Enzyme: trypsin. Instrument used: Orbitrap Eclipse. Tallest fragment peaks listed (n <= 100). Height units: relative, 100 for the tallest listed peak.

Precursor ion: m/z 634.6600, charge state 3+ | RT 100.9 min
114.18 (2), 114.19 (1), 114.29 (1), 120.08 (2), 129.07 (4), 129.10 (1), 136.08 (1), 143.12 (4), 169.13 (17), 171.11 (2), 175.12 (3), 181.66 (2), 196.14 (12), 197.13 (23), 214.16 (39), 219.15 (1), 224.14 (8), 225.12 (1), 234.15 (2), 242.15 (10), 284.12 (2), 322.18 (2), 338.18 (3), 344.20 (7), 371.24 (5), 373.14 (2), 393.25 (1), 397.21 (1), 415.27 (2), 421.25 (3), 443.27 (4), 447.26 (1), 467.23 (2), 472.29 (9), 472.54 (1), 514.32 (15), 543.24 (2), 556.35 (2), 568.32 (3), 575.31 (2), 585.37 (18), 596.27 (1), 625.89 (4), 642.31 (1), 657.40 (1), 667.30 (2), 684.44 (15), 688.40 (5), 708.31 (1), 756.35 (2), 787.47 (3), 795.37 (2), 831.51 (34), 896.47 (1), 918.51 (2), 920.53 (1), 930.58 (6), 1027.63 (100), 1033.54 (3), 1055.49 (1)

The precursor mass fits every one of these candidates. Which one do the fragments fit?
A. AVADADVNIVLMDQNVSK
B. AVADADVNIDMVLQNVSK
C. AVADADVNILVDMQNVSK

B = AVADADVNIDMVLQNVSK.

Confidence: almost certain
Interpreted peaks: 234.15 y2, 447.26 y4, 575.31 y5, 688.40 y6, 787.47 y7, 918.51 y8, 1033.54 y9, 171.11 b2, 242.15 b3, 543.24 b6, 642.31 b7, 756.35 b8, 129.10 y1-H2O, 224.14 b3-H2O, 143.12 a2, 214.16 a3, 373.14 internal-ADAD
Probable co-eluting peptide: QIPVFVLTPVR, 2+, precursor 634.89. Ions: 175.12 y1, 371.24 y3, 472.29 y4, 585.37 y5, 684.44 y6, 831.51 y7, 930.58 y8, 1027.63 y9